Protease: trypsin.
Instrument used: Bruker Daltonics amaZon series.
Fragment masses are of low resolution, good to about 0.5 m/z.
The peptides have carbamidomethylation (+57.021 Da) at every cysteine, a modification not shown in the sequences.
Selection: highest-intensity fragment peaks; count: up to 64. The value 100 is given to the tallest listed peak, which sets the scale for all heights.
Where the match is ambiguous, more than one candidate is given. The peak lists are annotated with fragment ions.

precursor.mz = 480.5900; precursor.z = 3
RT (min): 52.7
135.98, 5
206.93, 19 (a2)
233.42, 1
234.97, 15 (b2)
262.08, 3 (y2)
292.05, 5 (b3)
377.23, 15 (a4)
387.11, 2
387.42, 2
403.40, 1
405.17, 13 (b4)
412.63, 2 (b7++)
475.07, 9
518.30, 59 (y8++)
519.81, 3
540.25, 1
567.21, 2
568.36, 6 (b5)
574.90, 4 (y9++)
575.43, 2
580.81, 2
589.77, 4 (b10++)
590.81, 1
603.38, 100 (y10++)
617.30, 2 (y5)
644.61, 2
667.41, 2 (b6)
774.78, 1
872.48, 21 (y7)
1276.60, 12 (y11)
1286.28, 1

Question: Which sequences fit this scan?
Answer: YAGIYVRPEESR
Certainty: almost certain
Could also be: -

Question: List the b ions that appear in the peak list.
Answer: b2, b3, b4, b5, b6, b7 and b10.

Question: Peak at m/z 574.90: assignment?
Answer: For m/z 574.90, the assignment is y9++: the last 9 residues (IYVRPEESR), charge 2+.

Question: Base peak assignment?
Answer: The ion observed at m/z 603.38 is y10++. It represents the last 10 residues (GIYVRPEESR), charge 2+.

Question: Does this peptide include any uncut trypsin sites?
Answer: There are none.